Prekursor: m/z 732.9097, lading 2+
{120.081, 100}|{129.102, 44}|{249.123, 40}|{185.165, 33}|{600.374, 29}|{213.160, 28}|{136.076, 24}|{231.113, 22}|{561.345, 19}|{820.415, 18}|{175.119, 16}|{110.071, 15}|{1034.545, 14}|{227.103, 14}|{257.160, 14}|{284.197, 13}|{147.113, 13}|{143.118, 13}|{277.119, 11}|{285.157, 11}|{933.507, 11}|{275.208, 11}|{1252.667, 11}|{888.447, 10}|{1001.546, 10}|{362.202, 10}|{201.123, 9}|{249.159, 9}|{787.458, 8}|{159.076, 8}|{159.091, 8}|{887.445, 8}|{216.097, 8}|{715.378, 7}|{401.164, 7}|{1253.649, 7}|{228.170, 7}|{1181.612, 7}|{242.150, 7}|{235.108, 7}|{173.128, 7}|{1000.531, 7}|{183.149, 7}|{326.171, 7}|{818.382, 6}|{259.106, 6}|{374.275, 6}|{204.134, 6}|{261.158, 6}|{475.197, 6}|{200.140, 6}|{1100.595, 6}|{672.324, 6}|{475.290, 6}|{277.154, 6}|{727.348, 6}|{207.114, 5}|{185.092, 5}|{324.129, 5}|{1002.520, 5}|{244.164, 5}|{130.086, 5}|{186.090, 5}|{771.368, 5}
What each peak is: y1+ 147.113; y5+ 561.345; y7+ 820.415; y8+ 933.507; y9+ 1034.545; y10+ 1181.612; y11+ 1252.667; b2+ 213.160; b3+ 284.197; b9+ 1001.546; y1-H2O+ 129.102; y1-NH3+ 130.086; y2-NH3+ 277.154; y6-H2O+ 715.378; a2+ 185.165; imm. F 120.081
Top hit: IVAFTLSD(+57.02)PGLFK (prob. 75%)
Neutral mass: 1463.805 Da

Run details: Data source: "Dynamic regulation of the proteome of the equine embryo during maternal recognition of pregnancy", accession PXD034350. Origin (species): Equus caballus. The peptides result from digestion with trypsin. Acquired on Q Exactive HF with HCD.